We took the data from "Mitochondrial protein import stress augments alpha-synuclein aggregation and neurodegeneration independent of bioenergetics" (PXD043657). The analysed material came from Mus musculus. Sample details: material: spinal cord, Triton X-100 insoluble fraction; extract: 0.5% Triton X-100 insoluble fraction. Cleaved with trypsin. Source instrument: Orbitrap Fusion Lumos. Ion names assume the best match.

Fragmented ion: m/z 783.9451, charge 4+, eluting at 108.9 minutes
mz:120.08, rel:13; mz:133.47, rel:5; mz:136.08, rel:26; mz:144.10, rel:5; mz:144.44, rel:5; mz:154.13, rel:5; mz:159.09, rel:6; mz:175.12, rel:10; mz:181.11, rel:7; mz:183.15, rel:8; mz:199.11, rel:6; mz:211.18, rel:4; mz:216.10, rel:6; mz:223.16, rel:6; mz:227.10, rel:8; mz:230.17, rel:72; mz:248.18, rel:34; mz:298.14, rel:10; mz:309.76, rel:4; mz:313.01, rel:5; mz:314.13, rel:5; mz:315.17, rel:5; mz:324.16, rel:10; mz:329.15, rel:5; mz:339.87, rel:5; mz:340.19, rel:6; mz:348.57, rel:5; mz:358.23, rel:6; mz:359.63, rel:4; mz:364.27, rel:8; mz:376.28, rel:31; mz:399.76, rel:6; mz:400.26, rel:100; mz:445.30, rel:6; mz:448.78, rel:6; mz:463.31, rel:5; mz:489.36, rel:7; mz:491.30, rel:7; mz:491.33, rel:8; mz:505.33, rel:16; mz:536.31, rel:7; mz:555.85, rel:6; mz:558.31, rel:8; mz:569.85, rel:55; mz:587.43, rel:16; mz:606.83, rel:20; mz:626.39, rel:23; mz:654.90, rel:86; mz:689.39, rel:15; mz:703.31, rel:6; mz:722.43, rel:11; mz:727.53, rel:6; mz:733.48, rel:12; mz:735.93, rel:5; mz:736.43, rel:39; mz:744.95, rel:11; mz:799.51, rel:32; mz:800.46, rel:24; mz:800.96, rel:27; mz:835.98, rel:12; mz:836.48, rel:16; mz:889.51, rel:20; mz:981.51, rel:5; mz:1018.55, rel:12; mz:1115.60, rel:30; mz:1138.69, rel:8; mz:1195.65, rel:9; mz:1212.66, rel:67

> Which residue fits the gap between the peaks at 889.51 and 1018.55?
The match is glutamate (E): gap 129.04, residue mass 129.04.

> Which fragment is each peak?
136.08 imm(Y), 175.12 y1+, 199.11 internal-PE-CO, 216.10 internal-SQ, 227.10 internal-PE, 230.17 whole tag, 314.13 internal-PES, 324.16 internal-PPE, 340.19 internal-PLE, 400.26 b3++, 448.78 b4++, 505.33 b5++, 558.31 y10++, 569.85 b6++, 587.43 b1+, 606.83 y11++, 626.39 b7++, 654.90 b8++, 689.39 y6+, 736.43 b9++, 799.51 b3+, 800.46 b10++, 800.96 b10++ isotope, 835.98 b11++, 836.48 b11++ isotope, 889.51 y8+, 1018.55 y9+, 1115.60 y10+, 1138.69 b6+, 1212.66 y11+

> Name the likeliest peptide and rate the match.
[TMT6plex]-K[TMT6plex]PDPLEIGYQAHLPPESLSQLVSR [99%]

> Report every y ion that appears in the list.
y1, y6, y8, y9, y10 and y11.

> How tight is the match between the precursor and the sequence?
+4.1 ppm, based on a calculated m/z of 783.9419.